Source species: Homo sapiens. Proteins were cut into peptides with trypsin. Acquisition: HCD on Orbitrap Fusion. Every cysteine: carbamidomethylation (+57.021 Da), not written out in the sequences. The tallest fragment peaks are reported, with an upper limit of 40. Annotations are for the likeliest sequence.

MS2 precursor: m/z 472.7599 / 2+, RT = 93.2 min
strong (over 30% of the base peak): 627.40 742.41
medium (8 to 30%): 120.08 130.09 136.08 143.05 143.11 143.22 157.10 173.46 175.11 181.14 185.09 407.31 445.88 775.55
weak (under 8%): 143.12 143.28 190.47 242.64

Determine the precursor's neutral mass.
943.505 Da, from (m/z − 1.00728) × 2.

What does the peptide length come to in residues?
Residues: 8.

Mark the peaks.
181.14 y1, 407.31 y3, 627.40 y5, 742.41 y6, 185.09 b2-H2O, 175.11 a2, 136.08 immonium Y

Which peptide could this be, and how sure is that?
TTDGYLLR[Label:13C(6)] (0.99)

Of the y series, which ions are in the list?
y1, y3, y5 and y6.

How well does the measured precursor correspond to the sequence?
Theoretical m/z = 472.7608, thus error = -1.9 ppm.